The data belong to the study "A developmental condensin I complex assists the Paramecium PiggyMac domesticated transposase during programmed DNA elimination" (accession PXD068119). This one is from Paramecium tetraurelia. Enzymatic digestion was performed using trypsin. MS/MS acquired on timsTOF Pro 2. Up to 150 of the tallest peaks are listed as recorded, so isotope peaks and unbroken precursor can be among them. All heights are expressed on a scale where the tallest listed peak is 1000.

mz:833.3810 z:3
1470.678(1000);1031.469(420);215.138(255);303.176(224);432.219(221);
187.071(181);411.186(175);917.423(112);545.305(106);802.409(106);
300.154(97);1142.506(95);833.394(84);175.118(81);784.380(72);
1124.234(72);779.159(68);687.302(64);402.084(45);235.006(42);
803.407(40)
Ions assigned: [(175.118, "y1 +R"), (303.176, "y2 +Q"), (432.219, "y3 +E"), (545.305, "y4 +L"), (802.409, "y6 +EQ"), (917.423, "y7 +D"), (1031.469, "y8 +N"), (300.154, "b3 +EIG"), (784.380, "y6-H2O"), (1142.506, "y9-NH3"), (411.186, "b4-H2O"), (215.138, "a2"), (187.071, "internal GE"), (803.407, "y6 isotope")]
ID: EIGELVDPDENQQNDEQLEQR (90%)
Modified residues: none
Theoretical neutral mass: 2497.1205 Da
Precursor error: +0.3 ppm
Intensity explained: 61%
Source protein: Chromo domain-containing protein (GSPATT00003624001, A0E644)
Position in protein: 306-326
Protein's organism: Paramecium tetraurelia
Precursor neutral mass: 2497.121 Da
Residues whose order the peaks leave open: E1-G3, E4-Q13, E16-Q17